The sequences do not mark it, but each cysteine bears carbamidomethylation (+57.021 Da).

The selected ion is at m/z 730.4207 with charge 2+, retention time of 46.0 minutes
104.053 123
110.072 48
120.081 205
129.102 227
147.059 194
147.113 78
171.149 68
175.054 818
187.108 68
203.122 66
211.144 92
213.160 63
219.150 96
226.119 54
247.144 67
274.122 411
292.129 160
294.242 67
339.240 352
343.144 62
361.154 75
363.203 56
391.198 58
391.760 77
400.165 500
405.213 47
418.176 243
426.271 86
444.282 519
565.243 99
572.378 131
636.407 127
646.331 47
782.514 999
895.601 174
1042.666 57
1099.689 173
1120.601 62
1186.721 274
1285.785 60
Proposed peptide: CLSGIFLPKLPSK [leaning] or CSLGIFLPKLPSK [doubtful]
The peaks leave doubt about the order of one residue pair.
Observed mass: 1458.827 Da
Annotation under the best match:
| m/z | ion |
|---|---|
| 120.081 | imm. F |
| 129.102 | y1-H2O |
| 147.113 | y1 |
| 211.144 | int LP |
| 274.122 | b2 |
| 339.240 | int LPK |
| 343.144 | b3-H2O |
| 361.154 | b3 |
| 391.760 | y7 2+ |
| 400.165 | b4-H2O |
| 405.213 | int SGIF |
| 418.176 | b4 |
| 426.271 | y4-H2O |
| 444.282 | y4 |
| 572.378 | y5 |
| 782.514 | y7 |
| 1042.666 | y9 |
| 1099.689 | y10 |
| 1186.721 | y11 |

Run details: The sample was sourced from Mus musculus. A biotinylated, photoreactive chemoproteomics probe mimicking the osteogenic oxysterol 20(S)-hydroxycholesterol was used to map its protein interactors in membranes of living mouse fibroblasts. Probe pulldowns with competition by 20(S)-hydroxycholesterol and related sterols were quantified by TMT multiplexing or label-free analysis. Sample conditions: strain: NIH3T3; material: cell lysate; extract: biotinylated 20(S)-hydroxycholesterol probe pulldown. Enzymatic digestion was performed using trypsin. Fragmentation technique: HCD.